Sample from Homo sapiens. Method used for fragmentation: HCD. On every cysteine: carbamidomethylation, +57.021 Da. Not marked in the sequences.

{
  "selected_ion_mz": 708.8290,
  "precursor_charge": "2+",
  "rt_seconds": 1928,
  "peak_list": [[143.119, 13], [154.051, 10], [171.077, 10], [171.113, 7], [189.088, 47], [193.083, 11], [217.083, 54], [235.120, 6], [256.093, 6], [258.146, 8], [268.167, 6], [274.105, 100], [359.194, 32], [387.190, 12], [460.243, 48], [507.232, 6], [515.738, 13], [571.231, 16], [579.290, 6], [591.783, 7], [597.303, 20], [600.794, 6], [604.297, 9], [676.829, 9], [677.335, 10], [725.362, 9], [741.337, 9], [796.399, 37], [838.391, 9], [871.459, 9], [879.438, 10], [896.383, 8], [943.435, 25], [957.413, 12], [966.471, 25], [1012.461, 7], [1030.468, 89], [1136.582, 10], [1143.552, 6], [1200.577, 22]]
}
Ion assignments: 274.105: b3 | 1030.468: y10 | 217.083: b2 | 460.243: y5 | 189.088: a2 | 796.399: y8 | 359.194: a4 | 943.435: y9 | 966.471: y10-CH4SO | 1200.577: y12 | 597.303: y6 | 515.738: y10++ | 143.119: internal GL-CO | 387.190: b4 | 957.413: b9 | 193.083: y2 | 1136.582: y12-CH4SO | 677.335: precursor-CH4SO++ M+1 | 879.438: y9-CH4SO | 676.829: precursor-CH4SO++ | 725.362: y7 | 258.146: internal GLS | 1012.461: y10-H2O | 171.113: internal GL | 591.783: y12-H2O++ | 600.794: y12++ | 256.093: b3-H2O | 579.290: y6-H2O | 268.167: internal PGL | 1143.552: y11 | 235.120: internal HP
Top candidate: SEGLSM[Oxidation]AQHPGLSS (99%)
Mods: oxidation on M6; Formula: C57H93N17O23S; Monoisotopic mass: 1415.6351 Da; Precursor error: +5.9 ppm; Bond coverage: 9 of 13; Taxon: Homo sapiens; Observed mass: 1415.643 Da